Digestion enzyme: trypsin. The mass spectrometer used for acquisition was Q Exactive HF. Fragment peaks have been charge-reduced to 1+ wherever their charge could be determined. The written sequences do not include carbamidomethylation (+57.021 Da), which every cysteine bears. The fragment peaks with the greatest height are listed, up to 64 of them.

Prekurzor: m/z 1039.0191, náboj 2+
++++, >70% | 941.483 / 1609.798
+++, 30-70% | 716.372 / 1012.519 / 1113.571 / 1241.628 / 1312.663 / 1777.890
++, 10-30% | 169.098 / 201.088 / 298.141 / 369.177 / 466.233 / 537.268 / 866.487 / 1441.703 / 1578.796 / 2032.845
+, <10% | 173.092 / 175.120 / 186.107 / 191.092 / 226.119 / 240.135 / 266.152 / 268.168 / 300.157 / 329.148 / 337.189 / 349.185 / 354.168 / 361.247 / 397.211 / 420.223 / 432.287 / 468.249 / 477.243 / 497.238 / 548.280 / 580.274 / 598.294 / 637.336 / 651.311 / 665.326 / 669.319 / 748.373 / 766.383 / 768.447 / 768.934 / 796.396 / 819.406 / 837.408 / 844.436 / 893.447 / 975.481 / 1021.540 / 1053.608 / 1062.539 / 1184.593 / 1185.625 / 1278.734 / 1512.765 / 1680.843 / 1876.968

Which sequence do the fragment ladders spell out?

With a charge of 2+, the precursor at m/z 1039.0191 amounts to 2076.024 Da as a neutral molecule.

For the y series, read from the C-terminus and start from water plus a proton (19.018):
y1 175.120: +156.102 = R
y3 349.185: +174.065 = maybe S + S
y4 420.223: +71.038 = A
y5 477.243: +57.020 = G
y6 548.280: +71.037 = A
y8 716.372: +168.092 = a gap consistent with A + P
y9 844.436: +128.064 = Q
y10 941.483: +97.047 = P
y11 1012.519: +71.036 = A
y12 1113.571: +101.052 = T
y13 1184.593: +71.022 = A
y14 1241.628: +57.035 = G
y15 1312.663: +71.035 = A
y16 1441.703: +129.040 = E
y18 1609.798: +168.095 = a gap consistent with A + P
y19 1680.843: +71.045 = A
y20 1777.890: +97.047 = P
y21 1876.968: +99.078 = V
Remaining mass between the last y ion and MH+: 200.06 = a gap consistent with A + E

With a proton (1.007) as the starting point, the b ladder from the N-terminus reads:
b2 201.088: +200.081 = a gap consistent with A + E
b3 300.157: +99.069 = V
b4 397.211: +97.054 = P
b5 468.249: +71.038 = A
b 893.447: +425.198 = a gap, not read here

From these steps alone: <200.081>VPA<168.095>EAGATAPQ<168.092>AGA<174.065>R.

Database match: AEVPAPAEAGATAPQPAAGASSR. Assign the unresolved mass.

200.081 = AE (calculated 200.080)
168.095 = PA (calculated 168.090)
168.092 = PA (calculated 168.090)
174.065 = SS (calculated 174.064)
The whole peptide comes to 2076.024 Da, against 2076.024 measured.

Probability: 0.99
Assignments: y10 at 941.483, y18 at 1609.798, y14 at 1241.628, y20 at 1777.890, y15 at 1312.663, y12 at 1113.571, y11 at 1012.519, y8 at 716.372, b2 at 201.088, y16 at 1441.703, internal-APAE at 369.177, internal-PAE at 298.141, internal-PA at 169.098, internal-PAPAE at 466.233, internal-PAPAEA at 537.268, y5 at 477.243, b3 at 300.157, y13 at 1184.593, internal-PAEAGA at 497.238, internal-PAPA at 337.189, y21 at 1876.968, y6 at 548.280, y3 at 349.185, y18-H2O^2 at 796.396, b5 at 468.249, y17 at 1512.765, y19 at 1680.843, b4 at 397.211, y1 at 175.120, internal-AEAG at 329.148, a2 at 173.092, y17-NH3^2 at 748.373, internal-VPA at 268.168, y4 at 420.223, internal-PQ at 226.119, internal-PAP at 266.152, b10 at 893.447, y9 at 844.436, internal-APA at 240.135